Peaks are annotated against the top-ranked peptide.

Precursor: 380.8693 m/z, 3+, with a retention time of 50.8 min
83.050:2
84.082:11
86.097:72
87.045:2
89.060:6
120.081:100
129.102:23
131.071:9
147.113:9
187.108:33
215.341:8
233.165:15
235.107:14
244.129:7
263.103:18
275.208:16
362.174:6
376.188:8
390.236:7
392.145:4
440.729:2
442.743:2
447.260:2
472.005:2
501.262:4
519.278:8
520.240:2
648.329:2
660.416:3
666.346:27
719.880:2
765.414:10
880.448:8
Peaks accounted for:
y1 +K 147.113
y2 +K 275.208
y3 +D 390.236
y4 +E 519.278
y5 +F 666.346
y6 +V 765.414
y7 +D 880.448
y7^2+ 440.729
b3 +LFD 376.188
y1-H2O 129.102
y3-NH3^2+ 187.108
a2 233.165
FD-CO internal 235.107
DK internal 244.129
FD internal 263.103
FDV internal 362.174
FED internal 392.145
FEDK internal 520.240
immonium K-NH3 84.082
immonium L/I 86.097
immonium F 120.081
Leading candidate: LFDVFEDKK [99%]
PTMs: none
Mass error: -0.2 ppm
Protein: Calcium-dependent protein kinase 1 (CDPK1, P62344)
Protein's organism: Plasmodium falciparum
Precursor neutral mass: 1139.586 Da

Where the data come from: Material from Plasmodium falciparum 3D7 was analysed. Recorded for this sample: strain: 3D7. Proteolysis was carried out with trypsin. Mass spectrometer Q Exactive HF-X, fragmentation HCD.